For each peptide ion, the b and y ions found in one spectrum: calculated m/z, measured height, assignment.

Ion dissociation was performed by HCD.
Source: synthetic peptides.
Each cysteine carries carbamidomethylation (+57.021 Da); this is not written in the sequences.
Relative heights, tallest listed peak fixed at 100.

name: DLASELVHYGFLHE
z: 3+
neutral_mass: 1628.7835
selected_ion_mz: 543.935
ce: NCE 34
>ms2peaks
mass=148.060; y=13; assignment=y1
mass=229.118; y=100; assignment=b2
mass=285.119; y=81; assignment=y2
mass=300.155; y=13; assignment=b3
mass=387.187; y=6; assignment=b4
mass=398.203; y=10; assignment=y3
mass=451.711; y=49; assignment=y7++
mass=501.246; y=14; assignment=y8++
mass=545.272; y=6; assignment=y4
mass=557.788; y=22; assignment=y9++
mass=602.293; y=33; assignment=y5
mass=622.309; y=13; assignment=y10++
mass=665.825; y=53; assignment=y11++
mass=701.344; y=83; assignment=y12++
mass=765.357; y=50; assignment=y6
mass=902.416; y=68; assignment=y7
mass=1001.484; y=24; assignment=y8
mass=1114.568; y=6; assignment=y9

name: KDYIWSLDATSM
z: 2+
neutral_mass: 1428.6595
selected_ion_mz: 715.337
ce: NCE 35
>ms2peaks
mass=150.058; y=75; assignment=y1
mass=237.090; y=100; assignment=y2
mass=244.129; y=25; assignment=b2
mass=338.138; y=11; assignment=y3
mass=407.193; y=18; assignment=b3
mass=511.253; y=1; assignment=b8++
mass=520.277; y=31; assignment=b4
mass=546.772; y=1; assignment=b9++
mass=597.295; y=2; assignment=b10++
mass=706.356; y=26; assignment=b5
mass=793.388; y=18; assignment=b6
mass=906.472; y=16; assignment=b7
mass=1021.499; y=25; assignment=b8
mass=1092.536; y=13; assignment=b9
mass=1193.584; y=5; assignment=b10

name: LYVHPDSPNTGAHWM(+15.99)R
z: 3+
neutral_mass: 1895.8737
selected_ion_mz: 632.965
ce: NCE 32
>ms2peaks
mass=175.119; y=9; assignment=y1
mass=277.155; y=54; assignment=b2
mass=322.154; y=4; assignment=y2
mass=323.150; y=19; assignment=y4++
mass=358.668; y=2; assignment=y5++
mass=376.223; y=7; assignment=b3
mass=387.179; y=6; assignment=y6++
mass=437.703; y=7; assignment=y7++
mass=455.227; y=2; assignment=b8++
mass=494.725; y=3; assignment=y8++
mass=508.234; y=42; assignment=y3
mass=513.282; y=35; assignment=b4
mass=543.251; y=27; assignment=y9++
mass=586.767; y=35; assignment=y10++
mass=644.280; y=9; assignment=y11++
mass=645.293; y=26; assignment=y4
mass=692.807; y=100; assignment=y12++
mass=716.330; y=8; assignment=y5
mass=725.362; y=2; assignment=b6
mass=761.336; y=14; assignment=y13++
mass=773.351; y=20; assignment=y6
mass=812.394; y=17; assignment=b7
mass=874.399; y=11; assignment=y7
mass=988.442; y=6; assignment=y8
mass=1023.489; y=11; assignment=b9
mass=1085.495; y=13; assignment=y9
mass=1172.527; y=4; assignment=y10
mass=1252.596; y=8; assignment=b12
mass=1384.606; y=3; assignment=y12

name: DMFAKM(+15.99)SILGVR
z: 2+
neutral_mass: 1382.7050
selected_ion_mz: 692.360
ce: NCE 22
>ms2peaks
mass=175.119; y=25; assignment=y1
mass=247.075; y=13; assignment=b2
mass=331.209; y=29; assignment=y3
mass=394.143; y=37; assignment=b3
mass=444.293; y=13; assignment=y4
mass=460.273; y=10; assignment=y8++
mass=465.180; y=29; assignment=b4
mass=495.792; y=23; assignment=y9++
mass=569.326; y=83; assignment=y10++
mass=634.846; y=100; assignment=y11++
mass=644.409; y=21; assignment=y6
mass=740.311; y=8; assignment=b6
mass=791.444; y=50; assignment=y7
mass=919.539; y=33; assignment=y8
mass=990.576; y=10; assignment=y9
mass=1053.511; y=10; assignment=b9
mass=1209.601; y=25; assignment=b11

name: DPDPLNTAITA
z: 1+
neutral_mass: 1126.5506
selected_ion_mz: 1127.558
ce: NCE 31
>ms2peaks
mass=213.087; y=46; assignment=b2
mass=328.114; y=57; assignment=b3
mass=425.167; y=50; assignment=b4
mass=538.251; y=75; assignment=b5
mass=652.294; y=55; assignment=b6
mass=753.341; y=71; assignment=b7
mass=800.451; y=17; assignment=y8
mass=824.378; y=100; assignment=b8
mass=937.463; y=42; assignment=b9

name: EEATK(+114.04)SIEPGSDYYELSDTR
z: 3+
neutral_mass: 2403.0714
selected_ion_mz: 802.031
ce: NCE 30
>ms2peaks
mass=175.119; y=5; assignment=y1
mass=259.092; y=17; assignment=b2
mass=276.167; y=73; assignment=y2
mass=330.130; y=6; assignment=b3
mass=391.194; y=10; assignment=y3
mass=431.177; y=2; assignment=b4
mass=442.211; y=3; assignment=y7++
mass=478.226; y=39; assignment=y4
mass=523.743; y=1; assignment=y8++
mass=591.310; y=50; assignment=y5
mass=679.807; y=1; assignment=b12++
mass=701.810; y=100; assignment=y12++
mass=720.352; y=65; assignment=y6
mass=760.347; y=3; assignment=b6
mass=761.339; y=1; assignment=b13++
mass=766.331; y=4; assignment=y13++
mass=866.389; y=1; assignment=y15++
mass=873.431; y=5; assignment=b7
mass=883.416; y=56; assignment=y7
mass=987.458; y=3; assignment=y16++
mass=1002.474; y=15; assignment=b8
mass=1037.982; y=2; assignment=y17++
mass=1046.479; y=19; assignment=y8
mass=1073.500; y=2; assignment=y18++
mass=1161.506; y=12; assignment=y9
mass=1248.538; y=7; assignment=y10
mass=1305.559; y=10; assignment=y11
mass=1358.607; y=2; assignment=b12
mass=1402.612; y=24; assignment=y12
mass=1521.670; y=1; assignment=b13
mass=1531.655; y=3; assignment=y13